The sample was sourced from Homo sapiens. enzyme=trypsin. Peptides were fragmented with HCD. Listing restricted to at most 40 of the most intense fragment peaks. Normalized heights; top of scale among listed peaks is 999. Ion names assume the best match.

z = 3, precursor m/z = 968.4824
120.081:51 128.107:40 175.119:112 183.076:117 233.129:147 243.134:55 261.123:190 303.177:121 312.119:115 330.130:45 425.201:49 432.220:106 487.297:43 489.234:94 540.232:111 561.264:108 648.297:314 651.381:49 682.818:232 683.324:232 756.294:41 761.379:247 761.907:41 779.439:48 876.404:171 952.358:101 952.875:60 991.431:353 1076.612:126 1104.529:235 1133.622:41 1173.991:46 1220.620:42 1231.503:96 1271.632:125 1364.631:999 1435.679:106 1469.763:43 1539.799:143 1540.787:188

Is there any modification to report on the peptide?
Yes, acetylation on the N-terminus.

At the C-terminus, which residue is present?
Arginine [R].

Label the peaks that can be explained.
F immonium at 120.081; a1 at 128.107; y1 at 175.119; int PY-CO at 233.129; int LE at 243.134; int PY at 261.123; y2 at 303.177; y3 at 432.220; int PYID at 489.234; y4 at 561.264; y5 at 648.297; y11++ at 682.818; y11++ 13C at 683.324; y6 at 761.379; y7 at 876.404; y8 at 991.431; y9 at 1104.529; b9 at 1133.622; y11 at 1364.631; y12 at 1435.679; b13 at 1539.799

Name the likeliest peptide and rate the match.
[Acetyl]-IIKDHLLEESTFAPYIDDLSEEQR
Confidence in the match: near certain, 98%
Other candidates: nothing close